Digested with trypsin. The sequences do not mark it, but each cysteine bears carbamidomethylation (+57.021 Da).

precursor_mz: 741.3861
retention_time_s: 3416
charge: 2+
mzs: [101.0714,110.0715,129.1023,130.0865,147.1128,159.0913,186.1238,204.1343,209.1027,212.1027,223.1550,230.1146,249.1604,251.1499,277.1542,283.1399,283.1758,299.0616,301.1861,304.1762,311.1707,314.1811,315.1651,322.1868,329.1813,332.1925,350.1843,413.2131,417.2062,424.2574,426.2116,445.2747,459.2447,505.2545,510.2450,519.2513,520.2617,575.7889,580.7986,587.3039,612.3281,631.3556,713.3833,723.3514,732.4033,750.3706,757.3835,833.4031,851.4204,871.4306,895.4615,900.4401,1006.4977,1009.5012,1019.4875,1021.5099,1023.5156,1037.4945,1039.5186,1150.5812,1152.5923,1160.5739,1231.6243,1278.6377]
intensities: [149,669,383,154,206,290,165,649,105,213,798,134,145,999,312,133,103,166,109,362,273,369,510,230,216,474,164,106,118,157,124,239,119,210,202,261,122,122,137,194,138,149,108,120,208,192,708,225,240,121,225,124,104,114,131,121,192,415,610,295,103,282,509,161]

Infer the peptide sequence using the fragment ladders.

The precursor ion (m/z 741.3861, charge 2+) has a neutral mass of 1480.758 Da.

y ions, from the C-terminus, starting at water plus a proton (19.018):
y1 147.1128: +128.0950 = K
y2 204.1343: +57.0215 = G
y3 332.1925: +128.0582 = Q
y4 445.2747: +113.0822 = L/I
y5 631.3556: +186.0809 = W
y6 732.4033: +101.0477 = T
y7 895.4615: +163.0582 = Y
y8 1023.5156: +128.0541 = Q
y9 1160.5739: +137.0583 = H
y10 1231.6243: +71.0504 = A
Delta (MH+ - last y): 250.14 = a gap (could be H + L/I, in either order)

b ladder, starting at 1.007 for a proton, read from the N-terminus:
b2 251.1499: +250.1426 = a gap (could be H + L/I, in either order)
b3 322.1868: +71.0369 = A
b4 459.2447: +137.0579 = H
b5 587.3039: +128.0592 = Q
b6 750.3706: +163.0667 = Y
b7 851.4204: +101.0498 = T
b8 1037.4945: +186.0741 = W
b9 1150.5812: +113.0867 = L/I
b10 1278.6377: +128.0565 = Q
Step from the last b ion to MH+ less water: 185.12 = a gap (could be G + K, in either order)

The steps fix [gap 250.1426]AHQYTWLQGK, where a mass stands for residues that they leave open. Any L could be I.

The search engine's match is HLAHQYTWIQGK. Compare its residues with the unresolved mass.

250.1426: HL, 250.143 by calculation
Total: 1480.758 Da calculated, 1480.758 Da from the precursor.

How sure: 0.99
Peak labels: 101.07 Q immonium, 110.07 H immonium, 129.10 y1-H2O, 130.09 y1-NH3, 147.11 y1, 159.09 W immonium, 186.12 y2-H2O, 204.13 y2, 209.10 int AH, 223.16 a2, 251.15 b2, 304.18 b3-H2O, 314.18 y3-H2O, 315.17 y3-NH3, 322.19 b3, 332.19 y3, 417.21 b7-H2O²⁺, 426.21 b7²⁺, 445.27 y4, 459.24 b4, 510.25 b8-H2O²⁺, 519.25 b8²⁺, 575.79 b9²⁺, 580.80 y9²⁺, 587.30 b5, 631.36 y5, 732.40 y6, 750.37 b6, 833.40 b7-H2O, 851.42 b7, 895.46 y7, 1006.50 y8-NH3, 1009.50 a8, 1019.49 b8-H2O, 1023.52 y8, 1037.49 b8, 1150.58 b9, 1160.57 y9, 1231.62 y10, 1278.64 b10